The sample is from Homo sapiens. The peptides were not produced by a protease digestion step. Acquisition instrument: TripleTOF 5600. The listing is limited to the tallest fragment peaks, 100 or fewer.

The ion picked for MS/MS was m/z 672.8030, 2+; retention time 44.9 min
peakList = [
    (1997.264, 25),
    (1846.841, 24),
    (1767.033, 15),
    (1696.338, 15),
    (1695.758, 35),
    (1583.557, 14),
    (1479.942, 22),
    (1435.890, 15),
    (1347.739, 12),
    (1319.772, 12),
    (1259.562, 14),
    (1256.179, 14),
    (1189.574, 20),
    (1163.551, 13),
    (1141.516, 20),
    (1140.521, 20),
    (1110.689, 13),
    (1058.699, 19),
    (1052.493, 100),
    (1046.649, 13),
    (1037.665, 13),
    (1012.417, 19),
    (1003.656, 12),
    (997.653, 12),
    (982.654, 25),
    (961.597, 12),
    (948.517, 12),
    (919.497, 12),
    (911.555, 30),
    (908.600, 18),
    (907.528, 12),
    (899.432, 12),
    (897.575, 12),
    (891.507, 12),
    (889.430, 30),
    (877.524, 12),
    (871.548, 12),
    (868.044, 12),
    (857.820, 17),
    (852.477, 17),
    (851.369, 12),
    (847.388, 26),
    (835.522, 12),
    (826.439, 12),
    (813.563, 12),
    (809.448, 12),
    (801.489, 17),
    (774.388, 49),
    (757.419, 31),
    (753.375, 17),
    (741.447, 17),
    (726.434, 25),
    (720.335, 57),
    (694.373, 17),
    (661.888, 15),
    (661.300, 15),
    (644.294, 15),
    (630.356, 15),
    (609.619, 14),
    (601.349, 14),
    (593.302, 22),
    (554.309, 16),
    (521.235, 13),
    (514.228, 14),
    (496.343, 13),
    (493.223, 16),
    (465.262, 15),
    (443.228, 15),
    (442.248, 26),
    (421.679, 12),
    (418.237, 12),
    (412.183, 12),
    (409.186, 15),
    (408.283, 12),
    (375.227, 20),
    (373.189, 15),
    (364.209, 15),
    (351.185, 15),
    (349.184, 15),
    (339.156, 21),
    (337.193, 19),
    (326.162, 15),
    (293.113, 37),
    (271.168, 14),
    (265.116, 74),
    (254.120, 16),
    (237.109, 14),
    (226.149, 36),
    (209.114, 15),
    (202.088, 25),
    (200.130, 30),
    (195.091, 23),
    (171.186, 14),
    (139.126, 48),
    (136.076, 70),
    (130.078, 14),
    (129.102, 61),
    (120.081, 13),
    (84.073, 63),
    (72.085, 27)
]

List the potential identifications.
  YEYDIRGDQW (prob. 98%)

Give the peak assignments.
136.076 immonium Y, 265.116 a2, 293.113 b2, 412.183 b6-NH3^2, 661.300 y5, 774.388 y6, 889.430 y7, 1012.417 b8, 1052.493 y8

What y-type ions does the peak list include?
y5, y6, y7 and y8.

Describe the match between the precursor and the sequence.
Calculated m/z 672.7964 implies an error of +9.8 ppm.